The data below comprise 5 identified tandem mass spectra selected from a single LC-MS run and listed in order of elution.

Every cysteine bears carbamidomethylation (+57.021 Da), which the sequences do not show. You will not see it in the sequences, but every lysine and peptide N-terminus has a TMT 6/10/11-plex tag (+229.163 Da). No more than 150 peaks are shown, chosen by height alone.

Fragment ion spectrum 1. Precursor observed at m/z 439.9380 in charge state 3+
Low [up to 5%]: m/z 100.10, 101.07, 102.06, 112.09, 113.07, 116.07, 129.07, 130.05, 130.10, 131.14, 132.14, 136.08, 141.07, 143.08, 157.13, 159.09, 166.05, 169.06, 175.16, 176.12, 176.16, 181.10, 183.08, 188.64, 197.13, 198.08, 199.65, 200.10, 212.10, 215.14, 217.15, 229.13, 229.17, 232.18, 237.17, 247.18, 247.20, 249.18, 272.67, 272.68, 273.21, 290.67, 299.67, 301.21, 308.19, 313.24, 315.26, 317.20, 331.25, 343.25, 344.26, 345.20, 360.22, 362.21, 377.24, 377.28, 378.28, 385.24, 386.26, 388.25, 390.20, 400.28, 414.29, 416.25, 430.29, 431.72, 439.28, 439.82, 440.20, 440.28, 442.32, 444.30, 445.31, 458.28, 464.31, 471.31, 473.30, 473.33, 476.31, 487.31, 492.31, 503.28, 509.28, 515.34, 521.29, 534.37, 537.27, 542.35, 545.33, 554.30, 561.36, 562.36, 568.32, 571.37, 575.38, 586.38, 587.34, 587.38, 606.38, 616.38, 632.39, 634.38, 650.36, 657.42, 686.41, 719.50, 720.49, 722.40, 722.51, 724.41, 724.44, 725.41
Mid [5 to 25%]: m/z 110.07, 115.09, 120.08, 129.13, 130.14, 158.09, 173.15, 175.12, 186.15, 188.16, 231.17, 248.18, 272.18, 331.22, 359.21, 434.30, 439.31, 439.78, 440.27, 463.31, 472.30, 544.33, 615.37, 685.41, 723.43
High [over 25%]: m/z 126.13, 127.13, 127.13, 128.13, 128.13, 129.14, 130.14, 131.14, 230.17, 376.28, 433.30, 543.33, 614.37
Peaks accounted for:
376.28 y1 +K
188.64 y1(2+)
433.30 y2 +G
217.15 y2(2+)
561.36 y3 +Q
632.39 y4 +A
359.21 b1 +E
472.30 b2 +I
543.33 b3 +A
614.37 b4 +A
685.41 b5 +A
272.67 y3-17(2+)
331.22 a1
444.30 a2
515.34 a3
586.38 a4
657.42 a5
101.07 imm. Q
102.06 imm. E
230.17 tag ion
126.13 reporter
127.13 reporter
127.13 reporter
128.13 reporter
128.13 reporter
129.13 reporter
129.14 reporter
130.14 reporter
130.14 reporter
131.14 reporter
131.14 reporter
132.14 reporter M+1
231.17 tag ion M+1
232.18 tag ion M+2
360.22 b1 M+1
377.28 y1 M+1
378.28 y1 M+2
434.30 y2 M+1
445.31 a2 M+1
473.30 b2 M+1
562.36 y3 M+1
587.38 a4 M+1
615.37 b4 M+1
616.38 b4 M+2
686.41 b5 M+1
Call: EIAAAAQGK at M+1
Conf.: 99%

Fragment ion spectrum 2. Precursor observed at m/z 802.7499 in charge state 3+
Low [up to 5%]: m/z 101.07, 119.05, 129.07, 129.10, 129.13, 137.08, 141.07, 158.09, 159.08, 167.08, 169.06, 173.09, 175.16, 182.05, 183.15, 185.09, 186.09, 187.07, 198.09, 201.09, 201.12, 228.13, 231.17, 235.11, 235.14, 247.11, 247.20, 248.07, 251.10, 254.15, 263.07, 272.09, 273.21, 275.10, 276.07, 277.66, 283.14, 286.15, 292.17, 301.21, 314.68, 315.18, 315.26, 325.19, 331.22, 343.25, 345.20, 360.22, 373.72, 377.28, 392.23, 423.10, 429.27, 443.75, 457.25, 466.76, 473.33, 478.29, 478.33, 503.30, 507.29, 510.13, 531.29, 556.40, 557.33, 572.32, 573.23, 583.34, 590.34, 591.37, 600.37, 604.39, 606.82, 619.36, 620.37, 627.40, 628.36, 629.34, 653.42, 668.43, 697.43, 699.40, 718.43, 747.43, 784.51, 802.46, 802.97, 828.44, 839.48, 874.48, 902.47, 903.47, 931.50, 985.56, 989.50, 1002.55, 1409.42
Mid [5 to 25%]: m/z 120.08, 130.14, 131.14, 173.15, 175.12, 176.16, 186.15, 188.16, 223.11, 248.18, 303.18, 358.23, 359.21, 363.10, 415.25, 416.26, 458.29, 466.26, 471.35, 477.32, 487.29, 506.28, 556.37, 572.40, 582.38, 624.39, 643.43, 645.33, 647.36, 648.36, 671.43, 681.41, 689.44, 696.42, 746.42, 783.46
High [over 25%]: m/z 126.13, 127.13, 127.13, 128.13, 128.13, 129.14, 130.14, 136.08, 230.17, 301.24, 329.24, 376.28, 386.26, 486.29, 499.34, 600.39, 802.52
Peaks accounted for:
376.28 y1 +K
477.32 y2 +T
624.39 y3 +F
681.41 y4 +G
839.48 y6 +GT
1002.55 y7 +Y
358.23 b1 +Q
415.25 b2 +G
486.29 b3 +A
583.34 b4 +P
696.42 b5 +I
783.46 b6 +S
458.29 a3
668.43 a5
363.10 SCD internal
423.10 CDM[Oxidation] internal
510.13 SCDM[Oxidation] internal
573.23 PISCD internal
101.07 imm. Q
120.08 imm. F
136.08 imm. Y
230.17 tag ion
126.13 reporter
127.13 reporter
127.13 reporter
128.13 reporter
128.13 reporter
129.13 reporter
129.14 reporter
130.14 reporter
130.14 reporter
131.14 reporter
137.08 imm. Y M+1
231.17 tag ion M+1
377.28 y1 M+1
478.33 y2 M+1
487.29 b3 M+1
697.43 b5 M+1
Call: QGAPISCDM[Oxidation]VVYGTGFTK at M+1
Conf.: 99%

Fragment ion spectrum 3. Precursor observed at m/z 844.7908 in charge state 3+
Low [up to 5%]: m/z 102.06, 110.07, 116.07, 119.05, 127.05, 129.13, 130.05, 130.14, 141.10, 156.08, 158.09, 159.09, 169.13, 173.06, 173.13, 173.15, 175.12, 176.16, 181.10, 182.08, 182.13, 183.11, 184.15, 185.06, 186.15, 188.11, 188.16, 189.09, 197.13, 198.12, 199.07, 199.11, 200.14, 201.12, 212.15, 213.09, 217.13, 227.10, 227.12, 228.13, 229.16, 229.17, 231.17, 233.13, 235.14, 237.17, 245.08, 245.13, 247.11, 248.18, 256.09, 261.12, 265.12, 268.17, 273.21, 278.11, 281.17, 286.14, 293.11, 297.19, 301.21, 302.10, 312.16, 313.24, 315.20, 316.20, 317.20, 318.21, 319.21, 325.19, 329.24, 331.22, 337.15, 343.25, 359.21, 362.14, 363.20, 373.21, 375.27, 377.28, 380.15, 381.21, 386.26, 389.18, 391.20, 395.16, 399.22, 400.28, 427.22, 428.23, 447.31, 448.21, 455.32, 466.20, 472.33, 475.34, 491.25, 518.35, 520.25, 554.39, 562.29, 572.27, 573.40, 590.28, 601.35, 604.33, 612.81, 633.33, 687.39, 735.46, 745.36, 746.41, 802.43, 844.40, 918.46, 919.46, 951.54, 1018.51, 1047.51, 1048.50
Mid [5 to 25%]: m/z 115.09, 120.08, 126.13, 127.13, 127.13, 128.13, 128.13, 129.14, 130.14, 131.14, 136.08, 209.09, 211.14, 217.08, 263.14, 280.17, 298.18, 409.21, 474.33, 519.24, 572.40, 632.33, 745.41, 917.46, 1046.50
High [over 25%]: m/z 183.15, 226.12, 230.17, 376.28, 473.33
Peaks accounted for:
376.28 y1 +K
473.33 y2 +P
237.17 y2(2+)
572.40 y3 +V
735.46 y4 +Y
951.54 y6 +SE
359.21 b1 +E
519.24 b2 +C
632.33 b3 +L
745.41 b4 +L
802.43 b5 +G
917.46 b6 +D
1046.50 b7 +E
455.32 y2-18
554.39 y3-18
331.22 a1
491.25 a2
604.33 a3
1018.51 a7
169.13 VP-28 internal
173.06 GD internal
173.13 LS-28 internal
183.11 LS-18 internal
183.15 PL-28 internal
189.09 SE-28 internal
197.13 VP internal
198.12 PQ-28 internal
199.07 SE-18 internal
199.11 EP-28 internal
200.14 QV-28 internal
201.12 LS internal
209.09 EP-18 internal
211.14 PL internal
217.08 SE internal
226.12 PQ internal
227.10 EP internal
228.13 QV internal
235.14 YV-28 internal
245.08 DE internal
263.14 YV internal
265.12 EY-28 internal
280.17 PLS-18 internal
286.14 LGD internal
293.11 EY internal
298.18 PLS internal
302.10 GDE internal
325.19 PQV internal
362.14 SEY-18 internal
380.15 SEY internal
399.22 LLGD internal
427.22 PLSE internal
590.28 PLSEY internal
102.06 imm. E
136.08 imm. Y
230.17 tag ion
126.13 reporter
127.13 reporter
127.13 reporter
128.13 reporter
128.13 reporter
129.13 reporter
129.14 reporter
130.14 reporter
130.14 reporter
131.14 reporter
184.15 PL-28 internal M+1
212.15 PL internal M+1
227.12 PQ internal M+1
231.17 tag ion M+1
281.17 PLS-18 internal M+1
377.28 y1 M+1
474.33 y2 M+1
475.34 y2 M+2
520.25 b2 M+1
573.40 y3 M+1
633.33 b3 M+1
746.41 b4 M+1
918.46 b6 M+1
919.46 b6 M+2
1047.51 b7 M+1
1048.50 b7 M+2
Call: ECLLGDEPQVPLSEYVPK at M+1
Conf.: 99%

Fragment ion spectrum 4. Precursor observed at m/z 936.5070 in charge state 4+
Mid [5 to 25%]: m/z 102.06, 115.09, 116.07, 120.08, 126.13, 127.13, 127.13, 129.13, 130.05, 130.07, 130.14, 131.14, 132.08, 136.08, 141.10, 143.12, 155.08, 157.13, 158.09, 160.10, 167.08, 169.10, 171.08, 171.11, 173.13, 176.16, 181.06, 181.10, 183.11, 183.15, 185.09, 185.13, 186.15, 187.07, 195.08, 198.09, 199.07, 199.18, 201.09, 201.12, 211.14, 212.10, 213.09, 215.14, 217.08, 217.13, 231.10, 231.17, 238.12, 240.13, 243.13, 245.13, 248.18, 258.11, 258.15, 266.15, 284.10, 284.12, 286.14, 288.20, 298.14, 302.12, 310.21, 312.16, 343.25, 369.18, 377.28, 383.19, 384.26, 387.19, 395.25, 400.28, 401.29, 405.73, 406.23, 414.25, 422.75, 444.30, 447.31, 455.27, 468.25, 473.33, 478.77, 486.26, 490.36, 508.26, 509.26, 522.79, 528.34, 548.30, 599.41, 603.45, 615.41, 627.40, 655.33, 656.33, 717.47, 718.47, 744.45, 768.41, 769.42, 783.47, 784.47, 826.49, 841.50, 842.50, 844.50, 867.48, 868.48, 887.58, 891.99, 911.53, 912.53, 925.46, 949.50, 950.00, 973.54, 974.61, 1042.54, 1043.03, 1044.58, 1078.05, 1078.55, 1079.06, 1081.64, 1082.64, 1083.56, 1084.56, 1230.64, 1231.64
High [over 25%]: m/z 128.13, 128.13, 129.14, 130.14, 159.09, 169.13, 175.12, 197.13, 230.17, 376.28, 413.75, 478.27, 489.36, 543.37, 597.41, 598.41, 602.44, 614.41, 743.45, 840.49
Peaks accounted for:
175.12 y1 +R
288.20 y2 +L
401.29 y3 +L
597.41 y5 +PV
783.47 y7 +GE
840.49 y8 +G
911.53 y9 +A
1081.64 y11 +GL
343.25 b1 +L
444.30 b2 +T
543.37 b3 +V
614.41 b4 +A
743.45 b5 +E
844.50 b6 +T
973.54 b7 +E
1044.58 b8 +A
1230.64 b10 +AD
158.09 y1-17
384.26 y3-17
826.49 b6-18
240.13 SLG-18 internal
258.11 AAD internal
258.15 SLG internal
284.12 ADP internal
310.21 PVL internal
383.19 GEPV internal
387.19 LSAD internal
102.06 imm. E
230.17 tag ion
126.13 reporter
127.13 reporter
127.13 reporter
128.13 reporter
128.13 reporter
129.13 reporter
129.14 reporter
130.14 reporter
130.14 reporter
131.14 reporter
231.17 tag ion M+1
598.41 y5 M+1
599.41 y5 M+2
615.41 b4 M+1
744.45 b5 M+1
784.47 y7 M+1
841.50 y8 M+1
842.50 y8 M+2
912.53 y9 M+1
1082.64 y11 M+1
1231.64 b10 M+1
Call: LTVAETEAADPSSLM[Oxidation]LSADALESLGLAGGEPVLLR at M+1
Conf.: 85%

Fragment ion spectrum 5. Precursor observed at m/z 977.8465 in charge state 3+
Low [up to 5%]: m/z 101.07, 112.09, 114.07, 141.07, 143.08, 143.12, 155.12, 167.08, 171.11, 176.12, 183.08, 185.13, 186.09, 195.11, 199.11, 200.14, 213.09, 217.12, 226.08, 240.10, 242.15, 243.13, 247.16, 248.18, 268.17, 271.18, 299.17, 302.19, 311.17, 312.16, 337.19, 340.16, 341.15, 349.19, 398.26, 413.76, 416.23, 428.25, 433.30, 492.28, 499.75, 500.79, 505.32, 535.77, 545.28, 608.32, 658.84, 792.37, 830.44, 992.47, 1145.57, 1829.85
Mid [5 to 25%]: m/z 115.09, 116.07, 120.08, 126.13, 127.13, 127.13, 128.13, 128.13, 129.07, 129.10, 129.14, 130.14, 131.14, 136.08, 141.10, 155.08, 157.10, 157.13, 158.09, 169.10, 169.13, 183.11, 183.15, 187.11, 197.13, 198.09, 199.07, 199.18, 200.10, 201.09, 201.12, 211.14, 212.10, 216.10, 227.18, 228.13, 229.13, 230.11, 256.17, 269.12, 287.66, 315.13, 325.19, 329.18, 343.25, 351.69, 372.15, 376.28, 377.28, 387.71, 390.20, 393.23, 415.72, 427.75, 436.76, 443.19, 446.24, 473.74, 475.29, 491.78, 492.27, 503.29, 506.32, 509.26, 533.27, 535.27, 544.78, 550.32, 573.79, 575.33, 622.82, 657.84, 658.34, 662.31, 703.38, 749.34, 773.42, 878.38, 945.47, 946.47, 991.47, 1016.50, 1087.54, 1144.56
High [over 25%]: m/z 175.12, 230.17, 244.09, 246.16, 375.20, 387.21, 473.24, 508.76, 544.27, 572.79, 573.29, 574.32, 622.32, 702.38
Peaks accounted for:
175.12 y1 +R
246.16 y2 +A
375.20 y3 +E
446.24 y4 +A
533.27 y5 +S
662.31 y6 +E
749.34 y7 +S
878.38 y8 +E
991.47 y9 +I
390.20 b1 +C
503.29 b2 +L
574.32 b3 +A
702.38 b4 +Q
773.42 b5 +A
830.44 b6 +G
945.47 b7 +D
1016.50 b8 +A
1087.54 b9 +A
1144.56 b10 +G
158.09 y1-17
229.13 y2-17
475.29 a2
200.10 AAG internal
228.13 AGV internal
242.15 VAA internal
244.09 AGD internal
256.17 AAI internal
299.17 AAGV internal
311.17 LSQ-18 internal
315.13 AGDA internal
329.18 LSQ internal
372.15 QAGD internal
101.07 imm. Q
112.09 imm. R-17
230.17 tag ion
126.13 reporter
127.13 reporter
127.13 reporter
128.13 reporter
128.13 reporter
129.14 reporter
130.14 reporter
131.14 reporter
176.12 y1 M+1
247.16 y2 M+1
575.33 b3 M+1
703.38 b4 M+1
946.47 b7 M+1
992.47 y9 M+1
1145.57 b10 M+1
Call: CLAQAGDAAGVAAILSQLIESESAEAR at M+1
Conf.: 99%

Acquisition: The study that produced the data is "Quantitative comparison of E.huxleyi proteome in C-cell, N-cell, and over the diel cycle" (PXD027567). Source organism: Emiliania huxleyi. Enzyme: trypsin. Precursors were fragmented using HCD; instrument: Q Exactive HF.